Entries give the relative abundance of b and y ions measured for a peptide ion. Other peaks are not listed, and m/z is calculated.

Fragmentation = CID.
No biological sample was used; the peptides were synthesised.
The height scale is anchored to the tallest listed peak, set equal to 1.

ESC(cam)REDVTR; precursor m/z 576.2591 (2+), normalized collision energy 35
<peaks>
175.119   0.12 y1
217.082   0.05 b2
276.167   0.10 y2
331.632   0.04 b5^2
375.235   1.00 y3
377.113   0.02 b3
388.206   0.02 y6^2
438.679   0.07 b7^2
468.222   0.20 y7^2
489.203   0.02 b8^2
490.262   0.19 y4
511.738   0.75 y8^2
533.214   0.10 b4
619.305   0.18 y5
662.256   0.13 b5
777.283   0.75 b6
876.352   0.08 b7
935.436   0.04 y7
977.399   0.12 b8
</peaks>

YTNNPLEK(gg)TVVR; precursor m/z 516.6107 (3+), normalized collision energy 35
<peaks>
175.119   0.06 y1
237.655   0.02 y4^2
265.118   0.13 b2
274.187   0.18 y2
358.724   0.24 y5^2
373.256   0.18 y3
379.161   0.01 b3
423.246   0.11 y6^2
474.303   0.29 y4
479.788   0.09 y7^2
493.204   0.14 b4
528.314   0.30 y8^2
537.764   0.05 b8^2
585.336   0.14 y9^2
588.288   0.03 b9^2
590.257   0.08 b5
637.822   0.03 b10^2
642.357   1.00 y10^2
687.357   0.03 b11^2
692.881   0.45 y11^2
703.341   0.07 b6
716.441   0.12 y5
832.384   0.06 b7
845.484   0.11 y6
958.568   0.03 y7
1055.621   0.04 y8
</peaks>

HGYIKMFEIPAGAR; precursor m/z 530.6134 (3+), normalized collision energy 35
<peaks>
175.119   0.02 y1
195.088   0.03 b2
236.121   0.07 b4^2
292.679   0.01 y6^2
303.178   0.02 y3
357.201   0.02 y7^2
358.151   0.04 b3
365.689   0.04 b6^2
374.215   0.05 y4
430.735   0.03 y8^2
439.223   0.07 b7^2
471.235   1.00 b4
496.255   0.03 y9^2
503.744   0.10 b8^2
560.286   0.27 b9^2
584.352   0.14 y6
599.330   0.08 b5
608.813   0.02 b10^2
616.845   0.02 y11^2
644.331   0.01 b11^2
672.842   0.03 b12^2
698.376   0.07 y12^2
708.361   0.02 b13^2
713.394   0.14 y7
726.887   0.24 y13^2
730.370   0.04 b6
860.462   0.08 y8
991.503   0.03 y9
1006.482   0.02 b8
1119.566   0.04 b9
</peaks>